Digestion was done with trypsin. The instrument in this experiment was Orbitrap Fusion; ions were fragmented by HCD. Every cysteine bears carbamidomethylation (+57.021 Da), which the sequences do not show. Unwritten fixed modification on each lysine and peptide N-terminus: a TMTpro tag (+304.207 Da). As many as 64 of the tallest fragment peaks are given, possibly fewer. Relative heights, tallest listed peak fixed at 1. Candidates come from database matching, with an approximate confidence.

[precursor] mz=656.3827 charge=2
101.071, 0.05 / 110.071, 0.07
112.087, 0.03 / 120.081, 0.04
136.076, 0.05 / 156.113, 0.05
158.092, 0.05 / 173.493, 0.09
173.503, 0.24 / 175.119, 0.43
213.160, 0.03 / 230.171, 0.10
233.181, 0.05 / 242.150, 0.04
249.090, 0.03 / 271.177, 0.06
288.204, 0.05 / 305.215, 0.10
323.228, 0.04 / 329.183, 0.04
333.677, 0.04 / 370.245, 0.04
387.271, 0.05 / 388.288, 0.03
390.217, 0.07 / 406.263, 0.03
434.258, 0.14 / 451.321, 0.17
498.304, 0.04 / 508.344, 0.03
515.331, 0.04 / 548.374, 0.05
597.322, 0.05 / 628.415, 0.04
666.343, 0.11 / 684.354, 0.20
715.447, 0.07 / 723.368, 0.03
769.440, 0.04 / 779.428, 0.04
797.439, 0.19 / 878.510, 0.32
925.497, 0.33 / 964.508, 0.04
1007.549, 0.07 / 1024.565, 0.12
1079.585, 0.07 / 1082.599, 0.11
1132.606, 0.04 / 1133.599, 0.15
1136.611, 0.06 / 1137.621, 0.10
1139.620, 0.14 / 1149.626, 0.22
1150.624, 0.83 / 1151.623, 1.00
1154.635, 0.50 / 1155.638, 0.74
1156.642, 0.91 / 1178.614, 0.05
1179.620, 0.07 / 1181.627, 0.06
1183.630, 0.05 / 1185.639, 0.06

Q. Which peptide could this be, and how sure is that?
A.
1. EYSLQVLR (99%)

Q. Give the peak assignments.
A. {"Imm-Q": 101.071, "Imm-R-NH3": 112.087, "Imm-Y": 136.076, "y1-NH3": 158.092, "y1": 175.119, "y2-NH3": 271.177, "y2": 288.204, "cleaved tag": 305.215, "int SLQ": 329.183, "y3-NH3": 370.245, "y3": 387.271, "a1": 406.263, "b1": 434.258, "y4-NH3": 498.304, "y4": 515.331, "b2": 597.322, "y5": 628.415, "b3-H2O": 666.343, "b3": 684.354, "y6": 715.447, "a4": 769.440, "b4-H2O": 779.428, "b4": 797.439, "y7": 878.510, "b5": 925.497, "b6": 1024.565}

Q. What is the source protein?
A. Serine hydroxymethyltransferase, mitochondrial (Shmt2, Q9CZN7), residues 349 to 356.